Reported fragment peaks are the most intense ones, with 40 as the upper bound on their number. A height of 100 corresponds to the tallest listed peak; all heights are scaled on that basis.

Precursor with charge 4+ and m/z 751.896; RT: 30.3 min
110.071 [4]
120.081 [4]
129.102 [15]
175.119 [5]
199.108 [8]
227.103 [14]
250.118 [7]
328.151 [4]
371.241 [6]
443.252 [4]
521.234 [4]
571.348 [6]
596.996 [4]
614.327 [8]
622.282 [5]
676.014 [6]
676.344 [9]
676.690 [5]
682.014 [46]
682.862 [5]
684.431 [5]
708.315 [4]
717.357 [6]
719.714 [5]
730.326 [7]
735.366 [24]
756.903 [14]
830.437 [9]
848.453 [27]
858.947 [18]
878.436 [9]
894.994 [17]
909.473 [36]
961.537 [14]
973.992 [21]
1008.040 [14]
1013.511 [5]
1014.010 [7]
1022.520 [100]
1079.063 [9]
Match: NYKDTILLPETGFPMRGDLTKNEPVR (0.99)
Calculated mass: 3003.5488 Da
Intensity explained: 79%
From protein: Isoleucine--tRNA ligase (ileS, B2UM84)
Position in protein: 7-32
Species: Akkermansia muciniphila
Measured neutral mass: 3003.555 Da
Interpreted peaks: 120.081 [imm F], 175.119 [y1], 199.108 [internal PE-CO], 227.103 [internal PE], 250.118 [a2], 328.151 [internal PET], 371.241 [y3], 443.252 [internal DTIL], 521.234 [b4], 614.327 [y5], 622.282 [b5], 682.014 [y18³⁺], 717.357 [b6-H2O], 719.714 [y19³⁺], 735.366 [b6], 756.903 [y13²⁺], 830.437 [y14²⁺], 848.453 [b7], 858.947 [y15²⁺], 909.473 [y16²⁺], 961.537 [b8], 973.992 [y17²⁺], 1013.511 [y18-H2O²⁺], 1014.010 [y18-NH3²⁺], 1022.520 [y18²⁺], 1079.063 [y19²⁺]

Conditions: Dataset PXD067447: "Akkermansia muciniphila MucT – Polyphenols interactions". The sample was obtained from Akkermansia muciniphila ATCC BAA-835. The sample: strain: MucT (ATCC BAA-835); material: cells; medium: basal medium; treatment: vehicle control; time: 21 h. The peptides result from digestion with trypsin. Recorded with HCD fragmentation (instrument: Orbitrap Exploris 480).